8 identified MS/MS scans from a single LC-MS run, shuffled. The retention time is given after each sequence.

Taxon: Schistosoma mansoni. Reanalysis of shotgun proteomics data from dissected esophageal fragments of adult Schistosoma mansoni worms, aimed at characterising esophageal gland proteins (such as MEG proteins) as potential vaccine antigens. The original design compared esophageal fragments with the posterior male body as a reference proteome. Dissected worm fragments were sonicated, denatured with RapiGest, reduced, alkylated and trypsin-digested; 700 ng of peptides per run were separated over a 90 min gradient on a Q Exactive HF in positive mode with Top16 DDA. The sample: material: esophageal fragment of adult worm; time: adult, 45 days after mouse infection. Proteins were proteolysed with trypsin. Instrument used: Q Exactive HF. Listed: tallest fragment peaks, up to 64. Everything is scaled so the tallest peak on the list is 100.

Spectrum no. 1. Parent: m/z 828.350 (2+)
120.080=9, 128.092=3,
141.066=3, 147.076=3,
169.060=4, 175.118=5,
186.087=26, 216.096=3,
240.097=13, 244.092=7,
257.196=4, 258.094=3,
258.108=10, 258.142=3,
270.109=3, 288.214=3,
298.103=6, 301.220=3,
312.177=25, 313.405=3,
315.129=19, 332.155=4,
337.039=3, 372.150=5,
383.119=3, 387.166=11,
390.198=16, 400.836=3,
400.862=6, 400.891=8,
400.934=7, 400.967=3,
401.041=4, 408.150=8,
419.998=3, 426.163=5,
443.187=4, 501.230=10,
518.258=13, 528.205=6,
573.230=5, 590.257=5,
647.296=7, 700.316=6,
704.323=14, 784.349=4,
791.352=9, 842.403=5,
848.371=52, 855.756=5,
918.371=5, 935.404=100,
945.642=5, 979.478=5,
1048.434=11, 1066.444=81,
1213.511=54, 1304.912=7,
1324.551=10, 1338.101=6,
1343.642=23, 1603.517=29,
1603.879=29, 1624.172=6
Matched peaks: 390.198: y3, 518.258: y4, 647.296: y5, 704.323: y6, 791.352: y7, 848.371: y8, 935.404: y9, 1066.444: y10, 1213.511: y11, 186.087: b2, 315.129: b3, 443.187: b4, 590.257: b5, 258.142: y2-H2O, 501.230: y4-NH3, 918.371: y9-NH3, 1048.434: y10-H2O, 1324.551: y12-NH3, 169.060: b2-NH3, 298.103: b3-NH3, 426.163: b4-NH3, 573.230: b5-NH3, 216.096: int(NE-CO), 240.097: int(EQ-H2O), 244.092: int(NE), 258.108: int(EQ), 372.150: int(NEQ), 120.080: immonium F
Suggested sequence: ANEQFMSGSGEQNEK
Est. probability: 99%
Other possibilities: n/a
Retention time: 28.6 min

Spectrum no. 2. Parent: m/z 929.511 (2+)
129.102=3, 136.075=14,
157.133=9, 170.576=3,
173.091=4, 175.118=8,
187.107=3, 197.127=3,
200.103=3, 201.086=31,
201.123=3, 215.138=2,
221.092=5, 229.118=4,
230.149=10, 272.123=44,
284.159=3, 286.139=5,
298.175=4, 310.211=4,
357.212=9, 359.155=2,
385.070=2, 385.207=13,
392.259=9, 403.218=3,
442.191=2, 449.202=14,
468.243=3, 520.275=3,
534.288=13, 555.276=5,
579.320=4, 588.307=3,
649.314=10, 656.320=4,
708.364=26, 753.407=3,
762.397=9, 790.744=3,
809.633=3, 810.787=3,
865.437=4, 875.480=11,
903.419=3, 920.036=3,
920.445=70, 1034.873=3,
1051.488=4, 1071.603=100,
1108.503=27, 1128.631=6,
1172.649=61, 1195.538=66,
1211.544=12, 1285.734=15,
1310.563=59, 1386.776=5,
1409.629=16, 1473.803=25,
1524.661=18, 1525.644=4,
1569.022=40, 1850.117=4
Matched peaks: 534.288: y5, 649.314: y6, 762.397: y7, 875.480: y8, 1071.603: y10, 1172.649: y11, 1285.734: y12, 1386.776: y13, 1473.803: y14, 201.086: b2, 272.123: b3, 385.207: b4, 129.102: y1-H2O, 201.123: y2-NH3, 555.276: b6-H2O, 173.091: a2, 357.212: a4, 197.127: int(PV), 215.138: int(TL), 229.118: int(LD), 298.175: int(TPV), 310.211: int(PVI), 403.218: int(STLT)
Suggested sequence: AEAISTLTPVILDTNTAK
Est. probability: 99%
Other possibilities: n/a
Probable second peptide in the scan: YGLDVDSGMPDEALYGR (2+), giving 175.118: y1, 221.092: b2, 449.202: b4, 579.320: y5, 708.364: y6, 920.445: y8, 1051.488: y9, 1108.503: y10, 1195.538: y11, 1310.563: y12, 1409.629: y13, 1524.661: y14
Retention time: 62.4 min

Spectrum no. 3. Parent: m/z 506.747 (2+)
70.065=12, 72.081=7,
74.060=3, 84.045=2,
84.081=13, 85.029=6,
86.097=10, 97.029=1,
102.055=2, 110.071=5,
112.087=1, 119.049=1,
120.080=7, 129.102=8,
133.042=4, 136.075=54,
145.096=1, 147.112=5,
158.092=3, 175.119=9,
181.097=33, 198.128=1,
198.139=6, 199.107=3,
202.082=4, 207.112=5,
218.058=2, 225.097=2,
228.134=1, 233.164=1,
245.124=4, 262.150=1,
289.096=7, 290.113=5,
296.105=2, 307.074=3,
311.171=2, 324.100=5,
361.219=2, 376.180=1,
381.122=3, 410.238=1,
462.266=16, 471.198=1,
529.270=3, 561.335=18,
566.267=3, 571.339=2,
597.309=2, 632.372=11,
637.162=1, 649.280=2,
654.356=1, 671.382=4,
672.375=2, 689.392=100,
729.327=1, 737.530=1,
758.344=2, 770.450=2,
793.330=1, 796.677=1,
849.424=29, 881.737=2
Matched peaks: 175.119: y1, 262.150: y2, 361.219: y3, 462.266: y4, 561.335: y5, 632.372: y6, 689.392: y7, 849.424: y8, 324.100: b2, 381.122: b3, 158.092: y1-NH3, 245.124: y2-NH3, 671.382: y7-H2O, 296.105: a2, 218.058: int(C[Carbamidomethyl]G), 228.134: int(GAV), 289.096: int(C[Carbamidomethyl]GA), 72.081: immonium V, 74.060: immonium T, 112.087: immonium R-NH3, 133.042: immonium C(cam), 136.075: immonium Y
Suggested sequence: YC[Carbamidomethyl]GAVTVSR
Est. probability: 99%
Other possibilities: n/a
Retention time: 27.0 min

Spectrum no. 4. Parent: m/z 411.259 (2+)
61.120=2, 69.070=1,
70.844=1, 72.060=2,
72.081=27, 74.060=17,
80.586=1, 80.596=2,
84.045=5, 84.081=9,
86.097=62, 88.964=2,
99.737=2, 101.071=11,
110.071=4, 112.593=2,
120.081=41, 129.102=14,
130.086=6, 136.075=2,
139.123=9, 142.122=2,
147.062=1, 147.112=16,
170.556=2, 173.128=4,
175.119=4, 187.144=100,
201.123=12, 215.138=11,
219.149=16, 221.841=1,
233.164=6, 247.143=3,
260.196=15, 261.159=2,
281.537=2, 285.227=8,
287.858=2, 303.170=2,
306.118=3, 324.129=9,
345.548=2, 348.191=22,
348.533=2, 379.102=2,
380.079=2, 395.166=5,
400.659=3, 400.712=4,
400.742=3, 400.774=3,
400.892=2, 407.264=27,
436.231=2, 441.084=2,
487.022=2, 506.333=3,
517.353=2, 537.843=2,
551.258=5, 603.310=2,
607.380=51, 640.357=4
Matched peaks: 147.112: y1, 260.196: y2, 407.264: y3, 506.333: y4, 607.380: y5, 215.138: b2, 129.102: y1-H2O, 130.086: y1-NH3, 74.060: a1, 187.144: a2, 173.128: int(TV-CO), 201.123: int(TV), 219.149: int(VF-CO), 233.164: int(FL-CO), 247.143: int(VF), 261.159: int(FL), 348.191: int(TVF), 72.081: immonium V, 84.081: immonium K-NH3, 86.097: immonium L/I, 120.081: immonium F
Suggested sequence: TLTVFLK
Est. probability: 98%
Other possibilities: n/a
Retention time: 50.1 min

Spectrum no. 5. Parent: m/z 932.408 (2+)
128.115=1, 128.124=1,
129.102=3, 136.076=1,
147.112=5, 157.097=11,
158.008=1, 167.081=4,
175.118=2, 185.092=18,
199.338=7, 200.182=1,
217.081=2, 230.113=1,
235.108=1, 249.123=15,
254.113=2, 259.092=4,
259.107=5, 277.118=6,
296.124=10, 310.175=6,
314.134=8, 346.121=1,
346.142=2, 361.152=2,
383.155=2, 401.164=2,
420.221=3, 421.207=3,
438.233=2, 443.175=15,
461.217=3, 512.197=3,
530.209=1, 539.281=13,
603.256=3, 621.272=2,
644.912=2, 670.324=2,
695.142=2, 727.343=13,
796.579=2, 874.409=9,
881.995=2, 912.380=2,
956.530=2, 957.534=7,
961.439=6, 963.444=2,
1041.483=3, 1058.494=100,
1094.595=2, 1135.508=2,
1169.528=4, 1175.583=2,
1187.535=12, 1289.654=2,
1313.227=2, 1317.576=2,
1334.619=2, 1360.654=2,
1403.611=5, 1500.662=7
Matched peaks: 147.112: y1, 310.175: y2, 438.233: y3, 539.281: y4, 670.324: y5, 727.343: y6, 874.409: y7, 961.439: y8, 1058.494: y9, 1187.535: y10, 1403.611: y12, 1500.662: y13, 277.118: b2, 129.102: y1-H2O, 420.221: y3-H2O, 421.207: y3-NH3, 1169.528: y10-H2O, 259.107: b2-H2O, 346.142: b3-H2O, 249.123: a2, 157.097: int(SP-CO), 167.081: int(SP-H2O), 185.092: int(SP), 217.081: int(SE), 230.113: int(TQ), 235.108: int(FS), 259.092: int(EE), 296.124: int(PSE-H2O), 314.134: int(PSE), 346.121: int(SEE), 361.152: int(MTQ), 401.164: int(SPSE), 443.175: int(PSEE), 621.272: int(PSFGMT), 136.076: immonium Y
Suggested sequence: EFSPSEEPSFGMTQYK
Est. probability: 99%
Other possibilities: n/a
Retention time: 54.8 min

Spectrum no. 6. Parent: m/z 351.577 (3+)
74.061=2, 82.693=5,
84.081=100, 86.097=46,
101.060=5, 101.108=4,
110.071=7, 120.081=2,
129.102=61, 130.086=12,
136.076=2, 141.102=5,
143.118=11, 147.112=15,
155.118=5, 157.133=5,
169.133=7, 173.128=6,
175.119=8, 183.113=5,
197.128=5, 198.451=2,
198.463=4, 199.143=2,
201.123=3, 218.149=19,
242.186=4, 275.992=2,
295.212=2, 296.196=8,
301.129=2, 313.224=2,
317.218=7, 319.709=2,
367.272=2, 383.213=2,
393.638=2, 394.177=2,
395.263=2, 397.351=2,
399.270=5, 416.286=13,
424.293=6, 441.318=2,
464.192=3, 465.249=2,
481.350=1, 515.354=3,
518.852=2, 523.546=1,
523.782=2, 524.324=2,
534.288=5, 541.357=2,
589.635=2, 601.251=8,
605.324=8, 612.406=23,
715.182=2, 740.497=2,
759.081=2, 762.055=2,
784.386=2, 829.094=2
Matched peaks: 147.112: y1, 74.061: y1^2, 218.149: y2, 317.218: y3, 416.286: y4, 515.354: y5, 612.406: y6, 740.497: y7, 313.224: b3, 441.318: b4, 129.102: y1-H2O, 130.086: y1-NH3, 201.123: y2-NH3, 183.113: b2-NH3, 295.212: b3-H2O, 296.196: b3-NH3, 424.293: b4-NH3, 101.108: a1, 395.263: int(PVVV), 84.081: immonium K-NH3, 86.097: immonium L/I
Suggested sequence: KALKPVVVAK
Est. probability: 99%
Other possibilities: n/a
Retention time: 23.9 min

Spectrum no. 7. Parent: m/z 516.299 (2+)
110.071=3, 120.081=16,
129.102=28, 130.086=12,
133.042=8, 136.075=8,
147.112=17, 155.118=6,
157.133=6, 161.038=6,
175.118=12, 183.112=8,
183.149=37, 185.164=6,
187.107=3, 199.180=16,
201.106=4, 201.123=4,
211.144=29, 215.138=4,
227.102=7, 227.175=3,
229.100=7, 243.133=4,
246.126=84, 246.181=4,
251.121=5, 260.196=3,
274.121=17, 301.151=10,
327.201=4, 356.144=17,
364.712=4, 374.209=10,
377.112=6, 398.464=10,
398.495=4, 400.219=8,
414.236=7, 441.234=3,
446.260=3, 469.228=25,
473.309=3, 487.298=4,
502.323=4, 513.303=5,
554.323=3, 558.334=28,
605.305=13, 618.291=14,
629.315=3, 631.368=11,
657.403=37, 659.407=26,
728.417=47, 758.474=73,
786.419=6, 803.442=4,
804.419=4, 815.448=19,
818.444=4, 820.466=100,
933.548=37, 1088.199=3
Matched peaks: 147.112: y1, 246.181: y2, 473.309: y4, 659.407: y6, 758.474: y7, 274.121: b2, 786.419: b7, 129.102: y1-H2O, 130.086: y1-NH3, 133.042: a1, 246.126: a2, 301.151: int(SVN), 327.201: int(VNI), 400.219: int(VSVN), 414.236: int(SVNI)
Suggested sequence: C[Carbamidomethyl]IVSVNIVK
Est. probability: 99%
Other possibilities: n/a
Probable second peptide in the scan: LKM[Oxidation]NDLSPEELIK (3+), giving 260.196: y2, 502.323: y4, 618.291: b5, 631.368: y5, 728.417: y6, 815.448: y7
Retention time: 46.4 min

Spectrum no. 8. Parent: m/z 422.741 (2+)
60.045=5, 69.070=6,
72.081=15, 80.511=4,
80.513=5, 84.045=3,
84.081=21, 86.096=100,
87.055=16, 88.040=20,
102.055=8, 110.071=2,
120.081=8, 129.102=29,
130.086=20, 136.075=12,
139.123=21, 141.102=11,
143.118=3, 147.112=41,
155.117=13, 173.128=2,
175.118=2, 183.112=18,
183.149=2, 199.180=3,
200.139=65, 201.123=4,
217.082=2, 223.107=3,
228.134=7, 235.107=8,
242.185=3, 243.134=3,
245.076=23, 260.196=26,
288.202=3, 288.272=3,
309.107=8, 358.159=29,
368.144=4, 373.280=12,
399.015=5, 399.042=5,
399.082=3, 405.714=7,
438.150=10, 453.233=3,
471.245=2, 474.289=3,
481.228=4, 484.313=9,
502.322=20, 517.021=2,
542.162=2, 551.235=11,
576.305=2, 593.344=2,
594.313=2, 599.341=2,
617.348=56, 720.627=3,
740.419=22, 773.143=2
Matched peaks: 147.112: y1, 260.196: y2, 373.280: y3, 502.322: y4, 617.348: y5, 228.134: b2, 129.102: y1-H2O, 130.086: y1-NH3, 242.185: y2-H2O, 484.313: y4-H2O, 599.341: y5-H2O, 87.055: a1, 200.139: a2, 217.082: int(DE-CO), 243.134: int(EL), 245.076: int(DE), 358.159: int(IDE), 471.245: int(IDEL), 84.045: immonium E-H2O, 84.081: immonium K-NH3, 86.096: immonium L/I, 88.040: immonium D, 102.055: immonium E
Suggested sequence: NIDELLK
Est. probability: 95%
Other possibilities: n/a
Retention time: 45.7 min